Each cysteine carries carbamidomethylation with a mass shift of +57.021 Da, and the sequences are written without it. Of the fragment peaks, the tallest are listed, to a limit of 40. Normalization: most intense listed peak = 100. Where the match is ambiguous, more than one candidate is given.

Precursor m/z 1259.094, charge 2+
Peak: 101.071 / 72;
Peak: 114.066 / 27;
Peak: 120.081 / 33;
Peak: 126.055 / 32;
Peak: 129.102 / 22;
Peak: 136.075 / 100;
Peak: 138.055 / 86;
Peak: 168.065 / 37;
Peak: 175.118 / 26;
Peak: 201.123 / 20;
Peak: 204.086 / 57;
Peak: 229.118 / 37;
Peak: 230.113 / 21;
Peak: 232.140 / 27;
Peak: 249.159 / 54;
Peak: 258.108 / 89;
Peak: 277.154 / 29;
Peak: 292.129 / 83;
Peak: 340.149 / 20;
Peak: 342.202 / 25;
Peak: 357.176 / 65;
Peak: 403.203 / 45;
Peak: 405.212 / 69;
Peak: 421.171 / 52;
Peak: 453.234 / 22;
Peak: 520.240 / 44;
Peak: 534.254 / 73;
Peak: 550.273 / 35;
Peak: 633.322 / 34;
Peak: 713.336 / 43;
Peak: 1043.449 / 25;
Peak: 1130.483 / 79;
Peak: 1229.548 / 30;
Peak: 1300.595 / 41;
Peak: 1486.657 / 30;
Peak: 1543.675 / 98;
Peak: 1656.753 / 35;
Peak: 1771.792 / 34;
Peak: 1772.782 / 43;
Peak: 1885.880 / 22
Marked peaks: 101.071 Imm-Q, 120.081 Imm-F, 136.075 Imm-Y, 175.118 y1+, 201.123 int. EV-CO, 229.118 int. EV, 230.113 int. QE-CO, 232.140 y2+, 249.159 a2+, 258.108 int. QE, 277.154 b2+, 292.129 int. YQ, 342.202 int. EVI, 357.176 int. QEV, 403.203 y4+, 405.212 b3+, 421.171 int. YQE, 520.240 int. YQEV, 534.254 b4+, 550.273 y5+, 633.322 b5+, 713.336 y6+, 1043.449 y9+, 1130.483 y10+, 1229.548 y11+, 1300.595 y12+, 1486.657 y14+, 1543.675 y15+, 1656.753 y16+, 1771.792 y17+, 1772.782 y17+ isotope
Ranking:
  IYQEVIDLGGEAVSSNEYFGNGR - 99%
Formula: C110H165N29O39 | Explained intensity: 82% | Backbone bonds with an ion: 17 of 22 | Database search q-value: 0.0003 | Residues whose order the peaks leave open: I1-Y2, G10-E11, S15-E17, G20-N21

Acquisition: organism=Rattus norvegicus. Experimental condition: method: nanoLC-MS/MS, data-dependent acquisition, label-free. Proteolysis: trypsin.